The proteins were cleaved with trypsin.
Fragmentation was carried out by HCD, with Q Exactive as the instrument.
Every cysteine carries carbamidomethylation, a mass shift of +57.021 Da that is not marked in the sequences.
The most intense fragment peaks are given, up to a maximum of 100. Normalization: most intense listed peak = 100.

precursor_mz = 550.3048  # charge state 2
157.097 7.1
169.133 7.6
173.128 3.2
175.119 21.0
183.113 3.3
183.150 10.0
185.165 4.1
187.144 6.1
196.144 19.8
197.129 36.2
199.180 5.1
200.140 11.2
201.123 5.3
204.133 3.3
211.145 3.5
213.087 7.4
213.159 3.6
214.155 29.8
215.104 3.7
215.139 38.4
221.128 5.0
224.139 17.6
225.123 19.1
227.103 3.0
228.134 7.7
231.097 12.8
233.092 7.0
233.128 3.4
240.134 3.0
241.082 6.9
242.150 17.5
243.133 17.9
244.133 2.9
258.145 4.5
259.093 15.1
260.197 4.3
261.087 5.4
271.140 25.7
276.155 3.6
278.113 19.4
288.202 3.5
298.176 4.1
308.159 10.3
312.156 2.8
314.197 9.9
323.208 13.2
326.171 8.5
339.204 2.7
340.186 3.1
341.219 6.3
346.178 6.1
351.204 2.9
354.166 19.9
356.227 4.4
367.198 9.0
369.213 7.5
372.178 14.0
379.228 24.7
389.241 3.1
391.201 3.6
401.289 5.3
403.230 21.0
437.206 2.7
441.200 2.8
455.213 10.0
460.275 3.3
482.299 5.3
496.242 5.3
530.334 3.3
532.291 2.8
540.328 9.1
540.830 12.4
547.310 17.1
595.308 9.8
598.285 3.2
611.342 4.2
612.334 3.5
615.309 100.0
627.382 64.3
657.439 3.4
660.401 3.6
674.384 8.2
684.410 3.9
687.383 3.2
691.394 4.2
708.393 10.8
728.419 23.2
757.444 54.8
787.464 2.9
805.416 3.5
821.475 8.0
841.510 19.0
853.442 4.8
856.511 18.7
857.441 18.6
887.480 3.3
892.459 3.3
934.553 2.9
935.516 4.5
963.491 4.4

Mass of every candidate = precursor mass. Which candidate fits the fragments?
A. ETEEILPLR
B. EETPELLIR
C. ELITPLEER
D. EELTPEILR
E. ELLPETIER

Best fit: D
Counting the matched b and y ions gives 3 for A, 5 for B, 2 for C, 10 for D and 2 for E.

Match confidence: 0.99
Marked peaks: y5 (627.382); y6 (728.419); y1 (175.119); b3-H2O (354.166); y7 (841.510); b2 (259.093); b3 (372.178); a2 (231.097); b4-H2O (455.213); y5++ (314.197); b2-H2O (241.082); y3 (401.289); y2 (288.202); y4 (530.334); int(PEI) (340.186)
Probably mixed in: QIVPISALEK (2+, m/z 549.33): b2 (242.150); y2 (276.155); b3 (341.219); y3 (389.241); y4 (460.275); y5 (547.310); y7 (757.444); y8 (856.511)